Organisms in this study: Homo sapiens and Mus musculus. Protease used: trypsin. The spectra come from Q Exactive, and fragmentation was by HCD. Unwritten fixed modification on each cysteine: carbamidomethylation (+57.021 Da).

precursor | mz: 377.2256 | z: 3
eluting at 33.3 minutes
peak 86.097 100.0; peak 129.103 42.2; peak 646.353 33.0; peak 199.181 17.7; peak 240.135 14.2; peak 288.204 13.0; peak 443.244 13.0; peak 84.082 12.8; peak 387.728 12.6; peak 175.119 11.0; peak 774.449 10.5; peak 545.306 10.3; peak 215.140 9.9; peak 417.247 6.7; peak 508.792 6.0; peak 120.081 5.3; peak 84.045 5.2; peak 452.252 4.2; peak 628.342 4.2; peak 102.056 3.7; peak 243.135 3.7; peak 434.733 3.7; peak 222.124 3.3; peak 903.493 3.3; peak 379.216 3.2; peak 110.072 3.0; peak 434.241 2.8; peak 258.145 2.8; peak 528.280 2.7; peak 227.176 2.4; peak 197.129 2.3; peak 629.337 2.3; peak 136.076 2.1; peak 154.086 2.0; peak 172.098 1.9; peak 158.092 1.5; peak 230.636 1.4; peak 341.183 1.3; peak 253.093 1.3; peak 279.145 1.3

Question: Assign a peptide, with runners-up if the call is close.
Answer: LLEKTQELR, probability 99%

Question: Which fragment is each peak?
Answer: 84.045 [Imm-E-H2O], 84.082 [Imm-K-NH3], 86.097 [Imm-L/I], 102.056 [Imm-E], 158.092 [y1-NH3], 175.119 [y1], 199.181 [a2], 215.140 [int(LE-CO)], 227.176 [b2], 240.135 [int(EK-H2O)], 243.135 [int(LE)], 258.145 [int(EK)], 288.204 [y2], 379.216 [y6-NH3^2], 387.728 [y6^2], 417.247 [y3], 443.244 [y7-H2O^2], 452.252 [y7^2], 508.792 [y8^2], 528.280 [y4-NH3], 545.306 [y4], 628.342 [y5-H2O], 646.353 [y5], 774.449 [y6], 903.493 [y7]

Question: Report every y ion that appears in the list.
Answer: y1, y2, y3, y4, y5, y6, y7 and y8.

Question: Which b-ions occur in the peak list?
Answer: b2.